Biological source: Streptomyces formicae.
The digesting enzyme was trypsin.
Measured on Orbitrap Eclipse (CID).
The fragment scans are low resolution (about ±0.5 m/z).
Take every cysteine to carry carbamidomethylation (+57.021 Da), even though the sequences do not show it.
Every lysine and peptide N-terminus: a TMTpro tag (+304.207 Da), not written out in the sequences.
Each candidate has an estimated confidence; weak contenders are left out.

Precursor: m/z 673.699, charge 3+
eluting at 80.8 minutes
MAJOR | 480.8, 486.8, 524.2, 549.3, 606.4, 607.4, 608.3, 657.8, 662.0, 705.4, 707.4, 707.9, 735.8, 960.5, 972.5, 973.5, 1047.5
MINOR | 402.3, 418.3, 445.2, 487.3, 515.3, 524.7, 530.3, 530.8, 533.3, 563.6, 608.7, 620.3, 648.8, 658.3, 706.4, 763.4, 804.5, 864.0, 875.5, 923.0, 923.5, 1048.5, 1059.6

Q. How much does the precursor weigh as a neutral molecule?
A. M = (m/z − 1.00728) × 3 = 2018.075 Da.

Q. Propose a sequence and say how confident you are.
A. LGPDSDASPAVVGFNLR (0.99)

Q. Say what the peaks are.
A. y3 402.3, b1 418.3, b7 2+ 480.8, y9 2+ 486.8, b8-H2O 2+ 515.3, b8 2+ 524.2, y10 2+ 530.3, y4 549.3, y5 606.4, y5 M+1 607.4, b10 2+ 608.3, b11-H2O 2+ 648.8, b11 2+ 657.8, y6 705.4, y6 M+1 706.4, b12 2+ 707.4, b13 2+ 735.8, y7 804.5, y8 875.5, b16 2+ 923.5, b7 960.5, y9 972.5, y9 M+1 973.5, b8 1047.5, b8 M+1 1048.5, y10 1059.6

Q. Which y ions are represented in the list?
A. y3, y4, y5, y6, y7, y8, y9 and y10.

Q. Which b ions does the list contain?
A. b1, b7, b8, b10, b11, b12, b13 and b16.